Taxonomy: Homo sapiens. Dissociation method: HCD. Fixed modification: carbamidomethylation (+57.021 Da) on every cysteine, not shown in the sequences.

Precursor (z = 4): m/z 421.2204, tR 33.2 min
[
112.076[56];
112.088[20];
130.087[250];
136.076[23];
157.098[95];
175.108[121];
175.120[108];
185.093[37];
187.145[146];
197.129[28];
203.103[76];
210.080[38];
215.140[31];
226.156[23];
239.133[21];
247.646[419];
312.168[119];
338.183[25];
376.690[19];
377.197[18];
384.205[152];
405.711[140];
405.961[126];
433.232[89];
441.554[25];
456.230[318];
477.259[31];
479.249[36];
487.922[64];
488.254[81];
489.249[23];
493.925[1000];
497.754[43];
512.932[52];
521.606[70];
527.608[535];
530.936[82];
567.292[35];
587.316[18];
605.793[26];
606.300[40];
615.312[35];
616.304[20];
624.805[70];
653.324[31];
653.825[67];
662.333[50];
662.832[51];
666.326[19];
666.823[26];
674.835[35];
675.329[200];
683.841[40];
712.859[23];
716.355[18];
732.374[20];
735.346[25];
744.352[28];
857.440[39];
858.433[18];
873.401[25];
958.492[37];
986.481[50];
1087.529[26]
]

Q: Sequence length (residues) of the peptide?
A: The peptide has 13 residues.

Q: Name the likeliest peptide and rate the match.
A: TTLTDRELEEYRR (very strong)

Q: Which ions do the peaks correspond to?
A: 112.088 (imm. R-17), 136.076 (imm. Y), 175.108 (a(2)), 175.120 (y(1)), 185.093 (b(2)-18), 187.145 (internal-TL-28), 197.129 (internal-TL-18), 203.103 (b(2)), 215.140 (internal-TL), 239.133 (y(3)-17(2+)), 247.646 (y(3)(2+)), 312.168 (y(4)(2+)), 376.690 (y(5)(2+)), 384.205 (y(8)(3+)), 433.232 (y(6)(2+)), 456.230 (y(10)(3+)), 477.259 (y(3)-17), 493.925 (y(11)(3+)), 497.754 (y(7)(2+)), 527.608 (y(12)(3+)), 567.292 (y(8)-17(2+)), 606.300 (y(4)-17), 624.805 (y(9)-17(2+)), 674.835 (y(10)-18(2+)), 675.329 (y(10)-17(2+)), 683.841 (y(10)(2+)), 735.346 (y(5)-17)

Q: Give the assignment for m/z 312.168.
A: Ion: y(4)(2+). m/z: 312.168. Corresponds to the last 4 residues (EYRR), charge 2+.

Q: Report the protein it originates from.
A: Alpha-adducin (ADD1, P35611), residues 565 to 577.

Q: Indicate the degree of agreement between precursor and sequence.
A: +5.6 ppm, based on a calculated m/z of 421.2181.